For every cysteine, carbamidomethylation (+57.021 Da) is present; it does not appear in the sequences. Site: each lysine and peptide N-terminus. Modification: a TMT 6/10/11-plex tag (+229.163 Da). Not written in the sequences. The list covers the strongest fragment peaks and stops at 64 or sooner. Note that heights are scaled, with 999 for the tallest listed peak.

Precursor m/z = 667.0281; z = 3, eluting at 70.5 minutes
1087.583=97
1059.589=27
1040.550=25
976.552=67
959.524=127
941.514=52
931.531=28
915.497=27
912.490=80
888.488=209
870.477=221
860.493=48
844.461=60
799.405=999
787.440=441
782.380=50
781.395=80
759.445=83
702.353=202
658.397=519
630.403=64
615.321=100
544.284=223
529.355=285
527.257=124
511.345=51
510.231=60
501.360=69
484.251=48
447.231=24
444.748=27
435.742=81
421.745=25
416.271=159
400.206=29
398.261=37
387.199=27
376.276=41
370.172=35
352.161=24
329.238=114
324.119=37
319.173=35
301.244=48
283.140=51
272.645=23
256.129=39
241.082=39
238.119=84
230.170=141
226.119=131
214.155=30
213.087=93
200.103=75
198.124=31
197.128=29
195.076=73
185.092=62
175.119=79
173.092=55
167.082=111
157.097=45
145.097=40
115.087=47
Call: VSLEETAQLPSAPQGSR
Certainty: secure
Next best: none
PTMs: only the fixed ones
Elemental formula: C82[13C]4H144N23[15N]O30
Precursor mass error: +2.0 ppm
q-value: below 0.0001
Source protein: Partner of Y14 and mago (PYM1, Q9BRP8)
Protein positions: 116-132
Identified fragments:
- 145.097: TA-CO internal
- 157.097: PS-CO internal
- 167.082: PS-H2O internal
- 173.092: TA internal
- 175.119: y1
- 185.092: PS internal
- 198.124: PQ-CO internal
- 200.103: AQ internal
- 226.119: PQ internal
- 230.170: whole tag
- 238.119: PSA-H2O internal
- 256.129: PSA internal
- 272.645: y5^2
- 283.140: PQG internal
- 301.244: a1
- 319.173: y3
- 329.238: b1
- 370.172: PQGS internal
- 398.261: b2-H2O
- 400.206: y8^2
- 416.271: b2
- 447.231: y4
- 501.360: a3
- 511.345: b3-H2O
- 527.257: y5-NH3
- 529.355: b3
- 544.284: y5
- 615.321: y6
- 630.403: a4
- 658.397: b4
- 702.353: y7
- 759.445: a5
- 781.395: y8-H2O
- 782.380: y8-NH3
- 787.440: b5
- 799.405: y8
- 860.493: a6
- 870.477: b6-H2O
- 888.488: b6
- 912.490: y9
- 931.531: a7
- 941.514: b7-H2O
- 959.524: b7
- 1040.550: y10
- 1059.589: a8
- 1087.583: b8

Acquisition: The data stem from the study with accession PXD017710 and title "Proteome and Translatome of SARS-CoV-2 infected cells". Organism(s): Homo sapiens. Proteins were digested with trypsin. Setup: Q Exactive HF, HCD.